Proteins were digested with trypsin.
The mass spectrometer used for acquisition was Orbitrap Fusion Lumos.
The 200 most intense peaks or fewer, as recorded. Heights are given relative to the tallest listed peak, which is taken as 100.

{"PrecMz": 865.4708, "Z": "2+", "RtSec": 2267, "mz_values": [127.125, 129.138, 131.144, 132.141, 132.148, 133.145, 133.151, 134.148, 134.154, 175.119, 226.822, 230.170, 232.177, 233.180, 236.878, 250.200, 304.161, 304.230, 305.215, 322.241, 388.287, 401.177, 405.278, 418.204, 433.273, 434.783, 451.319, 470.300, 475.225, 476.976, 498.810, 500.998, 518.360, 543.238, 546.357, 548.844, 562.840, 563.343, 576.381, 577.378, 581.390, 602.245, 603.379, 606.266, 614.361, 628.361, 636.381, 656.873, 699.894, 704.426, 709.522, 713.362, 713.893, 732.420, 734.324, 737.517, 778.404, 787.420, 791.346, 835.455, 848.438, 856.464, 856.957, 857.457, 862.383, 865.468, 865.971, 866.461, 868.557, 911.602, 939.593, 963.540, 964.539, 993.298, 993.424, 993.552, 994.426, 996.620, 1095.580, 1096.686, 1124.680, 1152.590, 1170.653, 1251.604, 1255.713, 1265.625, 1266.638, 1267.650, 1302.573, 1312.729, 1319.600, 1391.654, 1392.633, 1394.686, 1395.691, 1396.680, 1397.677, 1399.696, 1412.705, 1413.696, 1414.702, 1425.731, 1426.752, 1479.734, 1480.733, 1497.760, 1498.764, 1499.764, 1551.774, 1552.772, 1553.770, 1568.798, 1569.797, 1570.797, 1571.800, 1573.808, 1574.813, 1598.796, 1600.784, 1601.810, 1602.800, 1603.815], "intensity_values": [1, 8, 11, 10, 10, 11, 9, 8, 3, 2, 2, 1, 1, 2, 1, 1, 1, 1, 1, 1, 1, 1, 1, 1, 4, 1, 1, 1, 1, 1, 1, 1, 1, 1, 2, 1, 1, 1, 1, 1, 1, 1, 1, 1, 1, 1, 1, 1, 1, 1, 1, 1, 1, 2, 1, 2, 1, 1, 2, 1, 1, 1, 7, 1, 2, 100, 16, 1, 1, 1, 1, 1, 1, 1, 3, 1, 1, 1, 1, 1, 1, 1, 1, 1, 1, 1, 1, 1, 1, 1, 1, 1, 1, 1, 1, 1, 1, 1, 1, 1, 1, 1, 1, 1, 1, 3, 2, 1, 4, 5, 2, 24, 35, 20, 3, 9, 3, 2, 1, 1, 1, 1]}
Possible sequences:
  [+304.2071]-K[+304.2071]MAGQMGNER - 99%
Modifications: a TMTpro tag on the N-terminus and a TMTpro tag on K1
Formula: C59[13C]14H126N18[15N]4O21S2
Calculated mass: 1728.9260 Da
Error: +0.6 ppm
Intensity explained: 60%
Backbone bonds with an ion: 9 of 9
Precursor neutral mass: 1728.927 Da
Stretches of unproven order: none
Fragment annotation: 127.125 = reporter ion; 129.138 = reporter ion; 131.144 = reporter ion; 132.141 = reporter ion; 132.148 = reporter ion; 133.145 = reporter ion; 133.151 = reporter ion; 134.148 = reporter ion; 134.154 = reporter ion; 175.119 = y1; 304.161 = y2; 305.215 = tag ion; 401.177 = y3-17; 418.204 = y3; 475.225 = y4; 562.840 = b5(2+); 563.343 = b5(2+) isotope; 606.266 = y5; 628.361 = b6(2+); 656.873 = b7(2+); 709.522 = a1; 713.893 = b8(2+); 734.324 = y6; 737.517 = b1; 791.346 = y7; 856.464 = precursor-18(2+); 856.957 = precursor-17(2+); 857.457 = precursor-17(2+) isotope; 862.383 = y8; 865.468 = precursor(2+); 865.971 = precursor(2+) isotope; 868.557 = b2; 911.602 = a3; 939.593 = b3; 993.424 = y9; 994.426 = y9 isotope; 996.620 = b4; 1096.686 = a5; 1124.680 = b5; 1255.713 = b6; 1312.729 = b7